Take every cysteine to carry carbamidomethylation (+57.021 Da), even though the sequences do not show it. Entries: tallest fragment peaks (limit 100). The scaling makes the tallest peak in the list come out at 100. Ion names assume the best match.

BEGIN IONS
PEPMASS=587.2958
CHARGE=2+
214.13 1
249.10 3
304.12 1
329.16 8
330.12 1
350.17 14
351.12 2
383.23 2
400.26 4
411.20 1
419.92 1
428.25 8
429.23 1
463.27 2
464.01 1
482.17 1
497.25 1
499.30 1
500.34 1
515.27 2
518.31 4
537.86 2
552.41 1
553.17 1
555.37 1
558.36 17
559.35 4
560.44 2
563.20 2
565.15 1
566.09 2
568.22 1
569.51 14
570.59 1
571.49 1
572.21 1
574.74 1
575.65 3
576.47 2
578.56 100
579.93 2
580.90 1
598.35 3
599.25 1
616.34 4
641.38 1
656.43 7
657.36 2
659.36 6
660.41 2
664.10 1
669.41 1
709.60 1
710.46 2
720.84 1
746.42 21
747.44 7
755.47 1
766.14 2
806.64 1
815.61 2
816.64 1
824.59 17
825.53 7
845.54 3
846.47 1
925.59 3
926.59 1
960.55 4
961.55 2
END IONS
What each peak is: y6 558.36; y7 659.36; y8 746.42; y9 845.54; y10 960.55; b3 329.16; b4 428.25; b5 515.27; b6 616.34; b6-H2O 598.35; a4 400.26; p-H2O++ 578.56; b4 iso1 429.23; y6 iso1 559.35; b6-H2O iso1 599.25; y7 iso1 660.41; y8 iso1 747.44; y9 iso1 846.47; y10 iso1 961.55
Peptide: VNDVSTPGSAAR [very high]
Elemental formula: C47H80N16O19 | Precursor mass error: -1.3 ppm | Share of listed intensity explained: 60% | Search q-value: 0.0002 | Neutral mass: 1172.577 Da | Residues whose order the peaks leave open: V1-N2, P7-R12

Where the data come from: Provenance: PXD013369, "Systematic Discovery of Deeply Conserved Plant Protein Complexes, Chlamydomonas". Origin (species): Chlamydomonas reinhardtii. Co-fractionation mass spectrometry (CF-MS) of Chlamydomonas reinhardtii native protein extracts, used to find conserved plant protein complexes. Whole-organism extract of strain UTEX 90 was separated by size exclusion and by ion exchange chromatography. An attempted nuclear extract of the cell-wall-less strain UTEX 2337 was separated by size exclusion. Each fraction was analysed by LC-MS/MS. Recorded for this sample: run type: fraction series; strain: UTEX 2337 (cell wall-less); material: whole cells; extract: nuclear extract (CelLytic PN kit); method: size exclusion fractionation (BioSep-SEC-s4000), Orbitrap Fusion; fraction: 27. Protease: trypsin. Fragment tolerance: 0.5 m/z.